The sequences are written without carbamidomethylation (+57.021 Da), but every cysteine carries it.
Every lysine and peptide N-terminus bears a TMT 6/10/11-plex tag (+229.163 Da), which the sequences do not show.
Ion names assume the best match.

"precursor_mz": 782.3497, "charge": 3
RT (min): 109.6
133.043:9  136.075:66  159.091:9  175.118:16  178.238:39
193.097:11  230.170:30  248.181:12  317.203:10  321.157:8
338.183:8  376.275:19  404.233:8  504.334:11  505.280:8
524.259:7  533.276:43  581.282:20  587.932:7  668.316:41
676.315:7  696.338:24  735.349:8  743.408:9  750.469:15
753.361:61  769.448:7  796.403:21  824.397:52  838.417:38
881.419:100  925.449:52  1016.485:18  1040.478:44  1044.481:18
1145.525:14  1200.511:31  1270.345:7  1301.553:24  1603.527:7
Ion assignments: [(175.118, "y1"), (338.183, "y2"), (524.259, "y3"), (581.282, "y4"), (668.316, "y5"), (838.417, "y7"), (925.449, "y8"), (1040.478, "y9"), (1200.511, "y10"), (1301.553, "y11"), (317.203, "b1"), (404.233, "b2"), (533.276, "b3"), (696.338, "b4"), (753.361, "b5"), (824.397, "b6"), (881.419, "b7"), (1044.481, "b8"), (1145.525, "b9"), (321.157, "y2-NH3"), (735.349, "b5-H2O"), (505.280, "a3"), (796.403, "a6"), (1016.485, "a8"), (133.043, "Imm-C(cam)"), (136.075, "Imm-Y"), (159.091, "Imm-W"), (230.170, "whole tag")]
Assignment: SSEYGAGYTCDSGLSGWYR
ID confidence: very strong
Modifications: only the fixed ones
Formula: C99[13C]4H146N25[15N]O35S
Monoisotopic mass: 2344.0269 Da
Bonds covered: 17 of 18
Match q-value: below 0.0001
Protein match: Uromodulin (UMOD, A0ABI7Z939)
Neutral mass: 2344.027 Da

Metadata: The sample was obtained from Felis catus. Sample conditions: material: kidney cortex. Enzyme: trypsin. Instrument used: Orbitrap Fusion Lumos.